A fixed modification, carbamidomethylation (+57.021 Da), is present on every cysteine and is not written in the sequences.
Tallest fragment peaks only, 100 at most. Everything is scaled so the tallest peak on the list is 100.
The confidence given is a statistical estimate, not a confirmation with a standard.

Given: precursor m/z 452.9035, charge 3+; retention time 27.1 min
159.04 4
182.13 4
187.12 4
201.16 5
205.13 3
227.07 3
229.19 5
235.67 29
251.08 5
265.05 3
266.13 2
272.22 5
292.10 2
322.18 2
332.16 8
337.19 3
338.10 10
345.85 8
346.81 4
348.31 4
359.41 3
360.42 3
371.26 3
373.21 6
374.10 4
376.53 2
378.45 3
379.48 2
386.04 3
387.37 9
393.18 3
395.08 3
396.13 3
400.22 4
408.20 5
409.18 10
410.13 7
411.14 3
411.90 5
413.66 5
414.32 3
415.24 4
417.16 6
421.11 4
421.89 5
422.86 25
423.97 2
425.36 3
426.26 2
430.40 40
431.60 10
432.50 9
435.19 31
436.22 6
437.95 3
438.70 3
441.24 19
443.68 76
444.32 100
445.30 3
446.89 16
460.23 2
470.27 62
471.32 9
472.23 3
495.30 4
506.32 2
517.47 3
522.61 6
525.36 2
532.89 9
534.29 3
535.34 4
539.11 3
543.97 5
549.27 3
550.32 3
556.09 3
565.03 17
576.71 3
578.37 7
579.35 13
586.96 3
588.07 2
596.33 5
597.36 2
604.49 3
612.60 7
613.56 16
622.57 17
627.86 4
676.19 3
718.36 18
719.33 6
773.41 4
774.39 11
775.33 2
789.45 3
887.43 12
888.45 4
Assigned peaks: y2 +PR at 272.22, y3 +T at 373.21, y4 +P at 470.27, y4++ at 235.67, y10++ at 565.03, y11++ +D at 622.57, b2 +ID at 229.19, b7 at 774.39, b8 +I at 887.43, b8++ at 444.32, y11-H2O++ at 613.56, b8-H2O++ at 435.19, p-H2O+++ at 446.89, y4 isotope at 471.32, b7 isotope at 775.33, b8 isotope at 888.45
Ranking:
1. IDCKAEGIPTPR (99%)
Theoretical neutral mass: 1355.6867 Da
Explained intensity: 40%
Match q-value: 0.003
Protein match: Matrix-remodeling-associated protein 5 (MXRA5, Q9NR99)
Position in protein: 2464-2475
Protein's organism: Homo sapiens
Order taken from the database: C3-G7, P11-R12

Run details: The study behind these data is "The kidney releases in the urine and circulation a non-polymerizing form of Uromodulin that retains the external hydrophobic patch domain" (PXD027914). Taxonomy: Homo sapiens. Sample conditions: method: Orbitrap Fusion Lumos, chymotrypsin digest, CID. Digestion protease: chymotrypsin. Fragmentation method: CID. Fragment tolerance: 0.5 m/z.